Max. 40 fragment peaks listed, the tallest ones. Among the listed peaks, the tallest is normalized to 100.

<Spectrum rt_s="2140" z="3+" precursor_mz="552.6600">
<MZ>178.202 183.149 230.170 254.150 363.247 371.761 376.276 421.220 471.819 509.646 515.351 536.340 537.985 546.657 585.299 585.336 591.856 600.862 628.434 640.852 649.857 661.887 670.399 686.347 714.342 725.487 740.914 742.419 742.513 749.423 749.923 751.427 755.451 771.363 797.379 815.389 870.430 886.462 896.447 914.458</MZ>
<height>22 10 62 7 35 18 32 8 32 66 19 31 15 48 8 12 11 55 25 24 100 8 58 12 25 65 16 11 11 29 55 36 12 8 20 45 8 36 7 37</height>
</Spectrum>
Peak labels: [(376.276, "y1+"), (742.513, "y4+"), (371.761, "y4++"), (471.819, "y6++"), (536.340, "y7++"), (600.862, "y8++"), (509.646, "y11+++"), (585.299, "b5+"), (714.342, "b6+"), (815.389, "b7+"), (914.458, "b8+"), (640.852, "b11++"), (515.351, "y2-NH3+"), (628.434, "y3-NH3+"), (725.487, "y4-NH3+"), (363.247, "y4-NH3++"), (591.856, "y8-H2O++"), (670.399, "y9-NH3++"), (755.451, "y11-NH3++"), (797.379, "b7-H2O+"), (896.447, "b8-H2O+"), (686.347, "a6+"), (886.462, "a8+"), (546.657, "precursor-H2O+++"), (230.170, "intact tag")]
Candidate: EGIREETVPLRK(tmt) (almost certain, 99%)
Theoretical neutral mass: 1654.9569 Da | Precursor error: +0.8 ppm | Protein: Proteasome subunit beta type-1 (Psmb1, O09061) | Protein positions: 228-239 | Measured neutral mass: 1654.958 Da | Order not fixed by the main ion series: G2-R4, P9-R11

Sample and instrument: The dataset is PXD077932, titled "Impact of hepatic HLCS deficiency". Species of origin: Mus musculus. The proteins had been digested by trypsin. Fragment spectra were generated by HCD and measured on Orbitrap Fusion Lumos.